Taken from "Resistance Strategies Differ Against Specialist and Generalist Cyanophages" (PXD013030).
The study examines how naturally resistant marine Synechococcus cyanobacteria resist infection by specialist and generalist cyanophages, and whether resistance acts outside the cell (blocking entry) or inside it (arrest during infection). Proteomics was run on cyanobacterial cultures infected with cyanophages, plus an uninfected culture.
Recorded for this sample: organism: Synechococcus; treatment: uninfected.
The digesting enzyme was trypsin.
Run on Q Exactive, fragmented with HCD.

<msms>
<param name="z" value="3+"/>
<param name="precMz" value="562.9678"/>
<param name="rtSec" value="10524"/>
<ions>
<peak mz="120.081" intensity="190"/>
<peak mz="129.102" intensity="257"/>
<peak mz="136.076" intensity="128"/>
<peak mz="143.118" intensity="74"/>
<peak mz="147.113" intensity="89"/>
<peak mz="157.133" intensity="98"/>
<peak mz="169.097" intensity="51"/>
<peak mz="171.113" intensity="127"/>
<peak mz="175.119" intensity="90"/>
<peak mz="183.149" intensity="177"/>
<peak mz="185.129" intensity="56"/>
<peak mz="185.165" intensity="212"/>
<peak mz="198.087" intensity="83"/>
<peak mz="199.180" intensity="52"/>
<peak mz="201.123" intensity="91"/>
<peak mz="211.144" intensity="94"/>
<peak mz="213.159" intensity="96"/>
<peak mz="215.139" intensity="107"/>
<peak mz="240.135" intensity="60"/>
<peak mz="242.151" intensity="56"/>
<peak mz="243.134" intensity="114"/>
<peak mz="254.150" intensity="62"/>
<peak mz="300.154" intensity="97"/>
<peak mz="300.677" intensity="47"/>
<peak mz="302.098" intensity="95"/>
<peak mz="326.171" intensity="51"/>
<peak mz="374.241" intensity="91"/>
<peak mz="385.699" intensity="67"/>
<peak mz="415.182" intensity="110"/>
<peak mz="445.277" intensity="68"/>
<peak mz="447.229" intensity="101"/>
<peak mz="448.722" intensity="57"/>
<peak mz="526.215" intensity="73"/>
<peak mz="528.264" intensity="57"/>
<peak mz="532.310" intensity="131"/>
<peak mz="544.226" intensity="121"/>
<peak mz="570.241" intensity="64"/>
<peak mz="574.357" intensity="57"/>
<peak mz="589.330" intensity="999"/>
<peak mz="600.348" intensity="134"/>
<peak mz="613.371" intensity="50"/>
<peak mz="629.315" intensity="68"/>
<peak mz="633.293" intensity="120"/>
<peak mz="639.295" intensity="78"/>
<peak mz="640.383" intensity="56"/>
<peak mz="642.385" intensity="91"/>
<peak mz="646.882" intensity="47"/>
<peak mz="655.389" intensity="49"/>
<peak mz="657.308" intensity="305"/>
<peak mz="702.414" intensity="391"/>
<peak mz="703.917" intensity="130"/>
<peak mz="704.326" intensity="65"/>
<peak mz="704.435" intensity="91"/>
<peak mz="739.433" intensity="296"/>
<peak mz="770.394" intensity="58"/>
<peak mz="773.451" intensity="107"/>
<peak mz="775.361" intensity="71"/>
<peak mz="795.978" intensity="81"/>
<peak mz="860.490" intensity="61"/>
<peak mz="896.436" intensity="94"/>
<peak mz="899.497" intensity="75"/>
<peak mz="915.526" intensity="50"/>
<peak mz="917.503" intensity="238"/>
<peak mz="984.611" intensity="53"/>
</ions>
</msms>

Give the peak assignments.
y1 +K = 147.113, y4 +GGL = 374.241, y5 +A = 445.277, y6 +S = 532.310, y7 +G = 589.330, y8 +L = 702.414, y9 +A = 773.451, y10 +S = 860.490, y11 +G = 917.503, b2 +IE = 243.134, b4 +DG = 415.182, b5 +E = 544.226, b6 +L = 657.308, b7 +I = 770.394, y1-H2O = 129.102, y11-H2O = 899.497, b5-H2O = 526.215, b6-H2O = 639.295, b9-H2O = 896.436, a2 = 215.139, a6 = 629.315, internal IG-CO = 143.118, internal AL-CO = 157.133, internal IG = 171.113, internal AL = 185.129, internal ALG = 242.151, internal GEL = 300.154, internal EDG = 302.098

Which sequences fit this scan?
IEDGELIGSALGSAGGLK (0.99)

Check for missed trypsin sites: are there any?
None were missed.

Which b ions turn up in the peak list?
b2, b4, b5, b6 and b7.

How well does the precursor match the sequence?
Expected m/z 562.9685; deviation -1.2 ppm.